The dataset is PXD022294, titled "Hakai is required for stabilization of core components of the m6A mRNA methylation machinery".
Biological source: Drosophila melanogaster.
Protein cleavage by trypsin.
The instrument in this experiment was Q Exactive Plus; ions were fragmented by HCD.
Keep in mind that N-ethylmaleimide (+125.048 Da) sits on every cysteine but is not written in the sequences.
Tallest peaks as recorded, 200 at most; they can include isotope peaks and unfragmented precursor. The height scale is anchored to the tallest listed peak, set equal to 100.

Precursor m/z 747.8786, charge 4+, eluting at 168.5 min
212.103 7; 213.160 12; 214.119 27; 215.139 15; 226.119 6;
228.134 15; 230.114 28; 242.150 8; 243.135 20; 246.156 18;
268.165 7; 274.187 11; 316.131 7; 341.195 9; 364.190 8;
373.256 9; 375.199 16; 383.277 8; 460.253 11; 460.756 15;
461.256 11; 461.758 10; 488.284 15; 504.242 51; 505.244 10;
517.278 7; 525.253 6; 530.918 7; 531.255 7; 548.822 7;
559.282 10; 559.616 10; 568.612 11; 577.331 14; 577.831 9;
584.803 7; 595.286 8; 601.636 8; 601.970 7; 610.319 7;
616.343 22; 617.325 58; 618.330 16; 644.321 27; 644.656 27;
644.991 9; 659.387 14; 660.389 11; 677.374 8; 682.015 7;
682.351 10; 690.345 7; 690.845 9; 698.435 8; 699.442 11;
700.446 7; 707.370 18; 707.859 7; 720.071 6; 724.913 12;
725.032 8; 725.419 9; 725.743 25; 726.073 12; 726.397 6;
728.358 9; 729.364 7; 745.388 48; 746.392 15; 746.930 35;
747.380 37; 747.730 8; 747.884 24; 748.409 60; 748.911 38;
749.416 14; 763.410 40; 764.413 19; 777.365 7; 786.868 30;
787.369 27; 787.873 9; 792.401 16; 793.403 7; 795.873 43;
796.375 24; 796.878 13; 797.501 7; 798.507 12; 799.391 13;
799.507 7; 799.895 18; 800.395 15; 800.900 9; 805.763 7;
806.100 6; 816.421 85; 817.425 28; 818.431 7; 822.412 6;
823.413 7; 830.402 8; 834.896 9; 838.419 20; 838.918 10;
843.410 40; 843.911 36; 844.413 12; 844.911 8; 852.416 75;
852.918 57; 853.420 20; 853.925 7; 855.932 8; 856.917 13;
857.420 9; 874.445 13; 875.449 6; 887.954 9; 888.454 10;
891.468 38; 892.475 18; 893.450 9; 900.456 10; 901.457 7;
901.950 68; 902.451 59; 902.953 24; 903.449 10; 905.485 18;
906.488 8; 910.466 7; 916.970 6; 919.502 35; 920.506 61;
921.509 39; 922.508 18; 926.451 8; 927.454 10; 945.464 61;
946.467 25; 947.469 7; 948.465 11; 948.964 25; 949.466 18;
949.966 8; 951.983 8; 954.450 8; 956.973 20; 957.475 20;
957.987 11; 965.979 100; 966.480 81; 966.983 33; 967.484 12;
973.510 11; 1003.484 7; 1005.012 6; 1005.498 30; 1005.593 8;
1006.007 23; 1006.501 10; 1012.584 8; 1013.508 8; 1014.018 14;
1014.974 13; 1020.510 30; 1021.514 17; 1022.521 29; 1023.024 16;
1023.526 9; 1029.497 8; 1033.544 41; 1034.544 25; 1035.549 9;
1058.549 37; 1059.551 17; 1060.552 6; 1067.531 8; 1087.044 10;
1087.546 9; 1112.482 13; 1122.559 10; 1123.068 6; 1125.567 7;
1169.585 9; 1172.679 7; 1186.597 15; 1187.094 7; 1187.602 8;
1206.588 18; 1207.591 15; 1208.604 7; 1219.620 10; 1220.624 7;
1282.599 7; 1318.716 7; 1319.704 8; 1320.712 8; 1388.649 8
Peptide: NKLETIEEHHEETIVQLEAQLEEAR
ID confidence: 90%
Monoisotopic mass: 2987.4836 Da; Error: +0.6 ppm; Matched intensity: 50%; Backbone bonds with an ion: 11 of 24; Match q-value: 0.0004; Protein: Golgi microtubule-associated protein, isoform D (Gmap, A0A4D6K5M0); Position in protein: 591-615; Neutral mass: 2987.485 Da; Order not shown by the fragments: N1-T13, A24-R25
Annotation: 213.160 -> IV internal | 215.139 -> TI internal | 226.119 -> b2-NH3+ | 228.134 -> VQ internal | 242.150 -> QL internal | 243.135 -> LE internal | 246.156 -> y2+ | 364.190 -> y6-H2O++ | 375.199 -> y3+ | 504.242 -> y4+ | 505.244 -> y4+ iso1 | 530.918 -> b13+++ | 531.255 -> b13+++ iso1 | 568.612 -> b14+++ | 584.803 -> y10-H2O++ | 601.636 -> b15+++ | 601.970 -> b15+++ iso1 | 617.325 -> y5+ | 618.330 -> y5+ iso1 | 644.321 -> b16+++ | 644.656 -> b16+++ iso1 | 644.991 -> b16+++ iso2 | 682.015 -> b17+++ | 682.351 -> b17+++ iso1 | 725.032 -> b18+++ | 728.358 -> y6-NH3+ | 729.364 -> y6-NH3+ iso1 | 745.388 -> y6+ | 746.392 -> y6+ iso1 | 786.868 -> b13-H2O++ | 787.369 -> b13-H2O++ iso1 | 787.873 -> b13-H2O++ iso2 | 795.873 -> b13++ | 796.375 -> b13++ iso1 | 796.878 -> b13++ iso2 | 799.391 -> y7-NH3+ | 816.421 -> y7+ | 817.425 -> y7+ iso1 | 818.431 -> y7+ iso2 | 843.410 -> b14-H2O++ | 843.911 -> b14-H2O++ iso1 | 844.413 -> b14-H2O++ iso2 | 844.911 -> b14-H2O++ iso3 | 852.416 -> b14++ | 852.918 -> b14++ iso1 | 853.420 -> b14++ iso2 | 853.925 -> b14++ iso3 | 901.950 -> b15++ | 902.451 -> b15++ iso1 | 902.953 -> b15++ iso2 | 903.449 -> b15++ iso3 | 927.454 -> y8-H2O+ | 945.464 -> y8+ | 946.467 -> y8+ iso1 | 947.469 -> y8+ iso2 | 956.973 -> b16-H2O++ | 957.475 -> b16-H2O++ iso1 | 965.979 -> b16++ | 966.480 -> b16++ iso1 | 966.983 -> b16++ iso2 | 967.484 -> b16++ iso3 | 1013.508 -> b17-H2O++ | 1014.018 -> b17-H2O++ iso1 | 1022.521 -> b17++ | 1023.024 -> b17++ iso1 | 1023.526 -> b17++ iso2 | 1058.549 -> y9+ | 1059.551 -> y9+ iso1 | 1060.552 -> y9+ iso2 | 1087.044 -> b18++ | 1087.546 -> b18++ iso1 | 1122.559 -> b19++ | 1123.068 -> b19++ iso1 | 1169.585 -> y10-NH3+ | 1186.597 -> y10+ | 1187.602 -> y10+ iso1